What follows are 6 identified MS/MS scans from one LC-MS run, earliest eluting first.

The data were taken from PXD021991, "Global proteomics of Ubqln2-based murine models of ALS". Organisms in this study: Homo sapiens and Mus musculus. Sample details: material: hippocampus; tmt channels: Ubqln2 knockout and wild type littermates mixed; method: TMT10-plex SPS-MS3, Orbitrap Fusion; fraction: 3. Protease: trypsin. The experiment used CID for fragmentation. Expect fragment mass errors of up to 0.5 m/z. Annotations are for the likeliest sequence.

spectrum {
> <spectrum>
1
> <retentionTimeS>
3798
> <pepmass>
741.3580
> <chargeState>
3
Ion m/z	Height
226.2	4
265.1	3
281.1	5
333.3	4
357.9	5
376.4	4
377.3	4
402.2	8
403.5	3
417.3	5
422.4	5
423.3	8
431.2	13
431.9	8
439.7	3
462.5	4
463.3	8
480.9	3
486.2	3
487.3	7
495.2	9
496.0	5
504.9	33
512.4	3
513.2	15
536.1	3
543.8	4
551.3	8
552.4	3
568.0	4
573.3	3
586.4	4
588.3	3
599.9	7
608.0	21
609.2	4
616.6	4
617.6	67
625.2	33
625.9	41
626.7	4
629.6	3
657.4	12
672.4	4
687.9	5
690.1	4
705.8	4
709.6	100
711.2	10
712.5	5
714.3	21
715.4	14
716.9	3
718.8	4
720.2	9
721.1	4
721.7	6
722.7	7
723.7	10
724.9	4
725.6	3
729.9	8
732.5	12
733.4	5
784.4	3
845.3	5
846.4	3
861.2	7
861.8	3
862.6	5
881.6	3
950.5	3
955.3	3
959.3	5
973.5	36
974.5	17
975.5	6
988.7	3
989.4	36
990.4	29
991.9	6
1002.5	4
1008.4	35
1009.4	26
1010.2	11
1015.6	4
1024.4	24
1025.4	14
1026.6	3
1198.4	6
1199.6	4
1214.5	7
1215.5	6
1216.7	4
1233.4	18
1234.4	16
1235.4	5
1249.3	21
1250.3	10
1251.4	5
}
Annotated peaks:
y5 551.3
y6 +C(+57.02) 711.2
y9 +PSL 1008.4
y9++ 504.9
y11 +PQ 1233.4
y11++ 617.6
b2 +(+229.16)-TA 402.2
b4 +PS 586.4
b5 +A 657.4
b6 +G 714.3
b7++ +M(+15.99) 431.2
b8 +Q 989.4
b8++ 495.2
b10 +PQ 1214.5
b10++ 608.0
b18++ 1024.4
y5 M+1 552.4
b8 M+1 990.4
y9 M+1 1009.4
y11 M+1 1234.4
Top candidate: (+229.16)-TAPSAGM(+15.99)QPQPSLC(+57.02)SSAMR (very high)
Observed mass: 2221.052 Da

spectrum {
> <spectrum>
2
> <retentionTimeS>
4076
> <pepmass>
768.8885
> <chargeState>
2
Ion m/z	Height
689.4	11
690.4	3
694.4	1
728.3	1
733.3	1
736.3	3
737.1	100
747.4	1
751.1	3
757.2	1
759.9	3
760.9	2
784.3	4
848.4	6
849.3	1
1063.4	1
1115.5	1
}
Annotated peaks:
y5 689.4
b5 848.4
precursor-H2O++ 759.9
y5 M+1 690.4
b5 M+1 849.3
Top candidate: (+229.16)-QM(+15.99)VEDSQWLR (high)
Observed mass: 1535.762 Da

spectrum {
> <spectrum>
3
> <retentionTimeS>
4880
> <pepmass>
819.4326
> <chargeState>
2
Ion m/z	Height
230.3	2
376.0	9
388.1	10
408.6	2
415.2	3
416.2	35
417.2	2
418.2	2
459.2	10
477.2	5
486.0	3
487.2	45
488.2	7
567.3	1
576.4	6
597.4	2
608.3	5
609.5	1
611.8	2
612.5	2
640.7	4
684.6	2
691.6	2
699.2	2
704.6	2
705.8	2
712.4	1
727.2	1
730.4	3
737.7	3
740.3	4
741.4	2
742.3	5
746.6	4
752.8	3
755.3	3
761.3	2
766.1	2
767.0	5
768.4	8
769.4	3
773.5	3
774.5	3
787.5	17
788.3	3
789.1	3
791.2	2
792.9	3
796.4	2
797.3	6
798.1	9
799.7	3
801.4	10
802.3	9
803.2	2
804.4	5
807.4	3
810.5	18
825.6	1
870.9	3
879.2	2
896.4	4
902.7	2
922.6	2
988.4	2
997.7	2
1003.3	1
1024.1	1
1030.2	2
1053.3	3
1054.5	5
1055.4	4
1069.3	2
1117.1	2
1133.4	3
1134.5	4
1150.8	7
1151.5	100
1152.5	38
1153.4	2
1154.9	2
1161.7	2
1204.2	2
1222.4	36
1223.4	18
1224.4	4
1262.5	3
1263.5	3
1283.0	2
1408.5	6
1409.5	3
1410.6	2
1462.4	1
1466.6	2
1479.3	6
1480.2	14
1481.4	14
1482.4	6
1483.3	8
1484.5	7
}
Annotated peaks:
y1 +K(+229.16) 376.0
y2 +T 477.2
y3 +M 608.3
y4 +C(+57.02) 768.4
y5 +Q 896.4
y7 +GT 1054.5
y8 +P 1151.5
y8++ 576.4
y9 +A 1222.4
b1 +(+229.16)-W 416.2
b2 +A 487.2
b5 +PGT 742.3
b9 1262.5
y8-NH3 1134.5
a1 388.1
a2 459.2
precursor-H2O++ 810.5
b1 M+1 417.2
b2 M+1 488.2
y3 M+1 609.5
y4 M+1 769.4
y8 M+1 1152.5
y9 M+1 1223.4
b9 M+1 1263.5
Top candidate: (+229.16)-WAPGTQC(+57.02)MTK(+229.16) (very high)
Observed mass: 1636.851 Da

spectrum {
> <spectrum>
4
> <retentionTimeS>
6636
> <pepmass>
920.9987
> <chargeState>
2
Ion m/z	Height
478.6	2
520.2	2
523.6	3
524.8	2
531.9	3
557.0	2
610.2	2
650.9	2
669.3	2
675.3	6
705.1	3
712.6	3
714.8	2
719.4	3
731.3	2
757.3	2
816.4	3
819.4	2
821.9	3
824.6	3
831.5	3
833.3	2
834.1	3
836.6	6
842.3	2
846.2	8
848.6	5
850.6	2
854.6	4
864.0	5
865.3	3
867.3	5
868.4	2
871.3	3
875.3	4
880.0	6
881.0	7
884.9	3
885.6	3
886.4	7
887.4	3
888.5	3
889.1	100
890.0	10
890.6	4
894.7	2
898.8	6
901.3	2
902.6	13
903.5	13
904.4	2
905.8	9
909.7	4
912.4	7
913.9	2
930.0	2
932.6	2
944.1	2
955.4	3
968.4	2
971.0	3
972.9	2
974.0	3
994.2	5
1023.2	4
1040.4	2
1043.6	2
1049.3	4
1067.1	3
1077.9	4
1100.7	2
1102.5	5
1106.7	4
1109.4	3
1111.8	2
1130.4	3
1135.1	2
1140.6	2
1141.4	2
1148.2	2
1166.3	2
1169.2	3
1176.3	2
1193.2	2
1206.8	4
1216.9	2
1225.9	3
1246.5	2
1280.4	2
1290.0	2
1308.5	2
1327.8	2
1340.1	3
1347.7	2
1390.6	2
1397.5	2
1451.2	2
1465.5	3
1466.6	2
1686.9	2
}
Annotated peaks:
y3 +WLK(+229.16) 675.3
b5 719.4
b11 1465.5
b11 M+1 1466.6
Top candidate: (+229.16)-DVSTSVNSM(+15.99)WLK(+229.16) (high)
Observed mass: 1839.983 Da

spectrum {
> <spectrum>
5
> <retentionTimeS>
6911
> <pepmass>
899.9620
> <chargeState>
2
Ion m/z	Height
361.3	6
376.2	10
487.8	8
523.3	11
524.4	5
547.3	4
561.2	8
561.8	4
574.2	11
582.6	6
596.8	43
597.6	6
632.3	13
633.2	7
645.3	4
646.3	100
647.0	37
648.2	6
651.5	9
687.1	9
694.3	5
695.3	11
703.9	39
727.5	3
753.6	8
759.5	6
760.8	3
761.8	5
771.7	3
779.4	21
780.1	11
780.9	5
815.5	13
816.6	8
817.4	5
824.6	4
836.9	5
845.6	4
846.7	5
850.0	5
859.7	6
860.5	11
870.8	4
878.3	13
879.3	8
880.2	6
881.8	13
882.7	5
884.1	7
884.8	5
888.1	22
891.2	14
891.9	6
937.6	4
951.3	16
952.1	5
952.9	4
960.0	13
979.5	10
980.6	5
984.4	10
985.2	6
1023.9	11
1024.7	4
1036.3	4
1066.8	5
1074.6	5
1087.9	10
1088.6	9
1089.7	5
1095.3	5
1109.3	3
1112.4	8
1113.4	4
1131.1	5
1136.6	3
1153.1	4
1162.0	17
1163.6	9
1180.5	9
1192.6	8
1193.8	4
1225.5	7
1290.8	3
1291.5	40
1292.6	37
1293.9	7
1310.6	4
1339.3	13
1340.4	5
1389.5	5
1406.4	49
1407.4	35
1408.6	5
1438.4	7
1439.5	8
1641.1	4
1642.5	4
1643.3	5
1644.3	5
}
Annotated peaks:
y9 984.4
y10 +Q 1112.4
y11 +L 1225.5
y12 +N 1339.3
b1 +(+229.16)-M 361.3
b3 +VN 574.2
b5 +LQ 815.5
b9 1163.6
precursor-H2O++ 891.2
b5 M+1 816.6
y9 M+1 985.2
y10 M+1 1113.4
y12 M+1 1340.4
Top candidate: (+229.16)-MVNLQSGGFSC(+57.02)TIR (high)
Observed mass: 1797.909 Da

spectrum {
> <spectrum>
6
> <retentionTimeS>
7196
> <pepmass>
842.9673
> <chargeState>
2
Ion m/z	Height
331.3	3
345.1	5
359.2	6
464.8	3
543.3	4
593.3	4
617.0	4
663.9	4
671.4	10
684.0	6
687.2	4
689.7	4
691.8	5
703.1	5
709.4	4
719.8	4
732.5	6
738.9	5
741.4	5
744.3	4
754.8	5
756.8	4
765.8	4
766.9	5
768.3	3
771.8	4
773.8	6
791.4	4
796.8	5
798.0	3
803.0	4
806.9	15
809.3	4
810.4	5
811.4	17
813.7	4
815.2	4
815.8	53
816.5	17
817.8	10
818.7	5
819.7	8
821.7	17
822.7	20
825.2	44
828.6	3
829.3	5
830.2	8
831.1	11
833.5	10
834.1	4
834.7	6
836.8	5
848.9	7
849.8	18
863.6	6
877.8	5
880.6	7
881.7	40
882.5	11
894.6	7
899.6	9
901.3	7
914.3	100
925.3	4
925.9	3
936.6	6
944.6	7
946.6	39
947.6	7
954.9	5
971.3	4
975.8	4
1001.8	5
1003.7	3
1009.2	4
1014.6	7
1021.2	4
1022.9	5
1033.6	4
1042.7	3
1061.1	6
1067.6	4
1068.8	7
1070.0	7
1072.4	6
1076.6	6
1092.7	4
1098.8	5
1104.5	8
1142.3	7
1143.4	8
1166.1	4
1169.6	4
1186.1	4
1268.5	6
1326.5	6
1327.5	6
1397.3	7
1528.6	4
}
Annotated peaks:
y7 741.4
y9 +LC(+57.02) 1014.6
b1 +(+229.16)-E 359.2
b3 +AI 543.3
b4 +Q 671.4
b6 +LC(+57.02) 944.6
b9 +GPA 1169.6
a1 331.3
Top candidate: (+229.16)-EAIQLC(+57.02)GPAVELR (high)
Observed mass: 1683.920 Da